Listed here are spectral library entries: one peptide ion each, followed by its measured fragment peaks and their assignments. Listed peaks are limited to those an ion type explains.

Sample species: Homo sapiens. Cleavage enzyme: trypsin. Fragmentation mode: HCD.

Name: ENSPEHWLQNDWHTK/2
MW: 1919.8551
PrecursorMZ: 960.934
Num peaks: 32
110.072 69 imm(H)
129.103 32 y1-H2O
147.113 19 y1
159.092 16 imm(W)
239.114 16 int. HT
248.161 30 y2
324.146 22 int. HW
367.210 19 y3-H2O
385.220 35 y3
571.300 45 y4
666.281 11 a6
676.269 16 b6-H2O
682.831 21 y10²⁺
686.328 14 y5
694.277 23 b6
795.876 28 y12²⁺
796.381 30 y12²⁺ iso1
800.366 19 y6
837.357 13 b13²⁺
879.377 11 b14-NH3²⁺
880.361 18 b7
887.884 15 b14²⁺
911.401 11 y7-NH3
928.426 15 y7
951.929 78 parent-H2O²⁺
952.430 100 parent-NH3²⁺
975.424 11 b8-H2O
993.448 18 b8
1041.512 35 y8
1227.590 31 y9
1350.578 24 b11
1536.658 11 b12
How sure: 0.99

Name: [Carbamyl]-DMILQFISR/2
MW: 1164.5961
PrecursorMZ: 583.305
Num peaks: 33
104.053 54 imm(M)
120.081 4 imm(F)
131.046 3 a1
158.092 2 y1-NH3
159.040 4 b1
175.119 12 y1
199.181 4 int. IL-CO
227.176 2 int. IL
242.150 6 int. LQ
245.125 4 y2-NH3
262.086 8 a2
262.151 15 y2
272.070 6 b2-H2O
276.134 1 int. QF
290.081 52 b2
355.234 1 int. ILQ
358.210 2 y3-NH3
375.170 8 a3
375.236 10 y3
389.219 7 int. LQF
403.165 23 b3
502.302 1 int. ILQF
505.277 2 y4-NH3
516.249 4 b4
522.304 31 y4
632.351 4 y5-H2O
633.335 8 y5-NH3
650.362 50 y5
745.437 2 y6-H2O
746.421 4 y6-NH3
763.446 100 y6
876.531 20 y7
1007.569 4 y8
How sure: 0.99